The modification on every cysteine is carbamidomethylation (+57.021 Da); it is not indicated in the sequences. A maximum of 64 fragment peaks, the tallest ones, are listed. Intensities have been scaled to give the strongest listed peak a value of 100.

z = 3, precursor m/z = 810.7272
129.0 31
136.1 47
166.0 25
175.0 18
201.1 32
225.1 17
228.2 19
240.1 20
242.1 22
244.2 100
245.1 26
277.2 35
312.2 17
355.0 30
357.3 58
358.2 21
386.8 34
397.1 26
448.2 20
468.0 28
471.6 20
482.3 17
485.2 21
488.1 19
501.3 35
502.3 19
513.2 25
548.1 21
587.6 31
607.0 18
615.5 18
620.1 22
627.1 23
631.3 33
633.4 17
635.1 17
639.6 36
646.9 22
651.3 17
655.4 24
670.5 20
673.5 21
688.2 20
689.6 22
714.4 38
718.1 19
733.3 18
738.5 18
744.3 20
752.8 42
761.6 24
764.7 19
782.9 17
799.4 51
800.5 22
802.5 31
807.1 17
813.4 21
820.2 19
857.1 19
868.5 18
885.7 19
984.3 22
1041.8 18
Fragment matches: 136.1 imm Y, 201.1 b2+, 244.2 y2+, 312.2 b3-H2O+, 357.3 y3+, 358.2 y3+ M+1, 670.5 y6+, 714.4 b6+, 744.3 y19+++, 799.4 y7+, 800.5 y7+ M+1
Top hit: LSEERVVS[Phospho]DSNDGYESLILPK, uncertain, 55% / LSEERVVSDS[Phospho]NDGYESLILPK, outside chance, 25% / LSEERVVSDSNDGY[Phospho]ESLILPK, outside chance, 10%
Same sequence; the site is what is uncertain.
From protein: Serine/threonine-protein kinase GIN4 (GIN4, Q12263)
Protein positions: 743-763
Taxon: Saccharomyces cerevisiae
Observed mass: 2429.160 Da

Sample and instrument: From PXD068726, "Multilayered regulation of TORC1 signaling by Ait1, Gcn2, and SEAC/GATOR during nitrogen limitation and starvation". Material from Saccharomyces cerevisiae was analysed. Proteins reduced/alkylated (TCEP, iodoacetamide), digested with LysC then trypsin, C18 desalted, phosphopeptides enriched with Ti(IV)-IMAC (flow-through kept for total protein); label-free LC-MS/MS on Orbitrap Fusion Lumos. The protein sample was treated with trypsin for digestion. The experiment used Orbitrap Fusion Lumos as its mass spectrometer. Low-resolution MS/MS; allow 0.5 m/z on fragment masses.